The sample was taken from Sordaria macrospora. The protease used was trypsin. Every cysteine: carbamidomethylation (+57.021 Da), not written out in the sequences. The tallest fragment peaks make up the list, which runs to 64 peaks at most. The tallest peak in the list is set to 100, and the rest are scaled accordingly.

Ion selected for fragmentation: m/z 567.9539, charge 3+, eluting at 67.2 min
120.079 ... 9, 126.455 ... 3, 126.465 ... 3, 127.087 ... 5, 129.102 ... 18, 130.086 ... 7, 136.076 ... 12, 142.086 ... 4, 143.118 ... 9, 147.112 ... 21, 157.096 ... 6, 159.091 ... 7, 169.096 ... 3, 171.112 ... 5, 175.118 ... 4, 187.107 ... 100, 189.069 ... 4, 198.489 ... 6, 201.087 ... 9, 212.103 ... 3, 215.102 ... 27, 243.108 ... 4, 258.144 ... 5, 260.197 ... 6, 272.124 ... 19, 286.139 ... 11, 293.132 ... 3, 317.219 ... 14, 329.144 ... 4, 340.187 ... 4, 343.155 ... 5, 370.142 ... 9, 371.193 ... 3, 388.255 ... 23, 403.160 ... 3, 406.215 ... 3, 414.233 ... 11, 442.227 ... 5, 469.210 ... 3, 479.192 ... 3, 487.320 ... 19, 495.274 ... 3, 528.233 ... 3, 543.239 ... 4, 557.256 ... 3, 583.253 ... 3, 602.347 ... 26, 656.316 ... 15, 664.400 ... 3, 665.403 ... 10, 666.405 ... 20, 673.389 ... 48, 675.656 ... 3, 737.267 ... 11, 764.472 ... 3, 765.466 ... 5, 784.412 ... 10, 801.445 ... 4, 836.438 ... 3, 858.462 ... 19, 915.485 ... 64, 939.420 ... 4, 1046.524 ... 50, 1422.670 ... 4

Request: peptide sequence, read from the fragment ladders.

The precursor, m/z 567.9539 with charge state 3+, has neutral mass 1700.840 Da.

y ions: C-terminus first, starting mass water plus a proton (19.018):
y1 147.112: +128.094 = K
y2 260.197: +113.085 = L/I
y3 317.219: +57.022 = G
y4 388.255: +71.036 = A
y5 487.320: +99.065 = V
y6 602.347: +115.027 = D
y7 673.389: +71.042 = A
y8 801.445: +128.056 = Q
y9 858.462: +57.017 = G
y10 915.485: +57.023 = G
y11 1046.524: +131.039 = M
Remainder from the last y ion to MH+: 655.32 = unidentified residues

b ions in order from the N-terminus, measured from a proton (1.007):
b2 215.102: +214.095 = a gap that may be D + V (this step gives no order)
b3 272.124: +57.022 = G
b4 371.193: +99.069 = V
b6 543.239: +172.046 = a gap that may be D + G (this step gives no order)
b7 656.316: +113.077 = L/I

Partial sequence: [214.095 Da]GV[172.046 Da]LMGGQADVAGLK. Read L as L or I.

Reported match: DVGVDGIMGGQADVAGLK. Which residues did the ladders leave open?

214.095: DV, 214.095 by calculation
172.046: DG, 172.048 by calculation
The peptide's calculated mass is 1700.840 Da.

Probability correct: 99%
Fragment matches: y1-H2O+ at 129.102; y1-NH3+ at 130.086; internal-GI-CO at 143.118; y1+ at 147.112; internal-VG at 157.096; internal-GI at 171.112; a2+ at 187.107; internal-MG at 189.069; b2+ at 215.102; internal-GGQ at 243.108; y2+ at 260.197; b3+ at 272.124; internal-DGI at 286.139; y3+ at 317.219; internal-GVDG at 329.144; b4+ at 371.193; y4+ at 388.255; y5+ at 487.320; b6+ at 543.239; y6+ at 602.347; b7+ at 656.316; y7+ at 673.389; y8-NH3+ at 784.412; y8+ at 801.445; y9+ at 858.462; y10+ at 915.485; y11+ at 1046.524